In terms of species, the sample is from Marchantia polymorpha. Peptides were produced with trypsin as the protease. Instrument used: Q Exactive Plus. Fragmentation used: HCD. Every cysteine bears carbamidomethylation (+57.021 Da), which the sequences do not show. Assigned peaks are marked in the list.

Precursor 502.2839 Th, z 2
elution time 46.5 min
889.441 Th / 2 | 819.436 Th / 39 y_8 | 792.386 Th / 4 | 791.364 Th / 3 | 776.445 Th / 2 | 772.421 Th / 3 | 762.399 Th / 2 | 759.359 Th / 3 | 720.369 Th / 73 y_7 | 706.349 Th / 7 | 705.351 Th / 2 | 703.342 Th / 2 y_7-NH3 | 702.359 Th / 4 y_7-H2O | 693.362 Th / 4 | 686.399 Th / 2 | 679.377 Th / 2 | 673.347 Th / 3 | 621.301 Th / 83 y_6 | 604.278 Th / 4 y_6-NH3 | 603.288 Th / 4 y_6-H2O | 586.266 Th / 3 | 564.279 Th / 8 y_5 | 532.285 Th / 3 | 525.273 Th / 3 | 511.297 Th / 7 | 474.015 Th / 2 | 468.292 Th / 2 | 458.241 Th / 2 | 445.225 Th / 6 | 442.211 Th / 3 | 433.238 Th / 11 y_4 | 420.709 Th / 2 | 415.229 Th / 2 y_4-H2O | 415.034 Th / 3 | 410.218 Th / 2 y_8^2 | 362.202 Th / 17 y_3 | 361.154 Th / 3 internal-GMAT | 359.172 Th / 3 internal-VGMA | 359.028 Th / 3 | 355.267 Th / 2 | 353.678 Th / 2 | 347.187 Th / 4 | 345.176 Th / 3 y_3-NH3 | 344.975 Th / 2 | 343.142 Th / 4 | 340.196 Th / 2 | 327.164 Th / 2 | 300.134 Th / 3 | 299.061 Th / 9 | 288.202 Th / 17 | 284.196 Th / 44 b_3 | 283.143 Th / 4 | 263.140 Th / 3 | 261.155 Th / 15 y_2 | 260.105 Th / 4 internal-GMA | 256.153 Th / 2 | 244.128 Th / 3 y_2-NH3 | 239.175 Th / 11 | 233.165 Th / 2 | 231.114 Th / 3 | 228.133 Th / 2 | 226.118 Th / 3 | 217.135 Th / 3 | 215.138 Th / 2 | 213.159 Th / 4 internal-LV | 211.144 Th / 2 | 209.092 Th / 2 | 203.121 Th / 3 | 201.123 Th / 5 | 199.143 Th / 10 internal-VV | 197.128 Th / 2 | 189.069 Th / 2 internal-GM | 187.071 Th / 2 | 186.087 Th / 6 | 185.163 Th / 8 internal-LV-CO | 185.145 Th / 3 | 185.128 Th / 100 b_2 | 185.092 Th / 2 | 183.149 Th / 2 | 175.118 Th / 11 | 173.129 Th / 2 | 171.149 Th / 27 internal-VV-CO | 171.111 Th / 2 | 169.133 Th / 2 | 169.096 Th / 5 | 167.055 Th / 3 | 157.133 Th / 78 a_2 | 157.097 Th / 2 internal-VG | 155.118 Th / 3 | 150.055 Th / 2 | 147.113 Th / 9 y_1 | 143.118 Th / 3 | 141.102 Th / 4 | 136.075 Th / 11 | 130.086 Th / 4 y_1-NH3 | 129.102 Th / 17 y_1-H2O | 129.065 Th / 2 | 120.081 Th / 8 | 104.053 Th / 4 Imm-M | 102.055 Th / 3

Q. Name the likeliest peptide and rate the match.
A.
1. ALVVGMATNK | almost certain, 99%

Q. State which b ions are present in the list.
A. b2 and b3.